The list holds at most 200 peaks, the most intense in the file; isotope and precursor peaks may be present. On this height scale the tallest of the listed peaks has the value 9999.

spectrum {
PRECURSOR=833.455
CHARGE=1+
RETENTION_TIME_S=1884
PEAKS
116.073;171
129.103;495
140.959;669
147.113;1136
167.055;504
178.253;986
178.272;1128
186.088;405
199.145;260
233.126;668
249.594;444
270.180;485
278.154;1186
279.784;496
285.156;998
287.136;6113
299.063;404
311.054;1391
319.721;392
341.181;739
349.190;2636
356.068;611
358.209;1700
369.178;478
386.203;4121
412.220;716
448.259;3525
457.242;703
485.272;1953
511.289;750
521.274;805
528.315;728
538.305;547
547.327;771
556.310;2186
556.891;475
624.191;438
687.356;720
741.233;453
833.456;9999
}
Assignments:
  147.113 y1 +K
  278.154 y2 +M
  349.190 y3 +A
  448.259 y4 +V
  547.327 y5 +V
  287.136 b3 +TGQ
  386.203 b4 +V
  485.272 b5 +V
  556.310 b6 +A
  687.356 b7 +M
  129.103 y1-H2O
  369.178 b4-NH3
  358.209 a4
  528.315 a6
  833.456 precursor
  186.088 GQ internal
  199.145 VV internal
  270.180 VVA internal
  285.156 GQV internal
Suggested sequence: TGQVVAMK
Confidence: 99%
Modified residues: none
Molecular formula: C35H64N10O11S
Calculated monoisotopic mass: 832.4477 Da
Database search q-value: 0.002
From protein: Cyclin-dependent kinase 1 (CDK1, P06493)
Location: 26-33
Species: Homo sapiens
Order not shown by the fragments: T1-Q3

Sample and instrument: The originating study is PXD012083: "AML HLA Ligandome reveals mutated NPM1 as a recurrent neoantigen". The sample was obtained from Homo sapiens. Experimental condition: clinical group: acute myeloid leukemia; extract: HLA-bound peptides (immunoprecipitation). Undigested sample; no protease applied. For these spectra the fragmentation method was HCD.